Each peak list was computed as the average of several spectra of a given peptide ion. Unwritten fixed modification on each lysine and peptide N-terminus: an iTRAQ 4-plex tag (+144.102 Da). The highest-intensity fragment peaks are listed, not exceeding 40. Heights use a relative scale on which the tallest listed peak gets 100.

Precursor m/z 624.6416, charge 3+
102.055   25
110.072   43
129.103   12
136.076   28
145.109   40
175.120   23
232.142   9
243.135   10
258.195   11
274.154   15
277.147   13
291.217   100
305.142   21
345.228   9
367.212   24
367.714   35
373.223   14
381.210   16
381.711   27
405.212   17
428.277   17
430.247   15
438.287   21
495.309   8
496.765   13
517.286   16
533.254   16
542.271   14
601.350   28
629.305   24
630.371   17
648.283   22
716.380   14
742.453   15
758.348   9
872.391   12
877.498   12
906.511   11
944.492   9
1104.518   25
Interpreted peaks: {"110.07": "H immonium", "145.11": "tag ion", "102.06": "E immonium", "629.31": "y5", "175.12": "y1", "405.21": "y3", "742.45": "b5", "542.27": "y4", "872.39": "y7", "258.20": "b1", "758.35": "y6"}
Assignment: LEEIIEENESHTER (99%)
PTMs: only the fixed ones
Chemical formula: C75[13C]3H126N21[15N]O31
Theoretical neutral mass: 1870.9030 Da
Bond coverage: 8 of 13
Residues the ladder does not order: E2-I5, T12-E13

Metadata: The biological material was derived from Plasmodium falciparum. Fragmentation technique: HCD.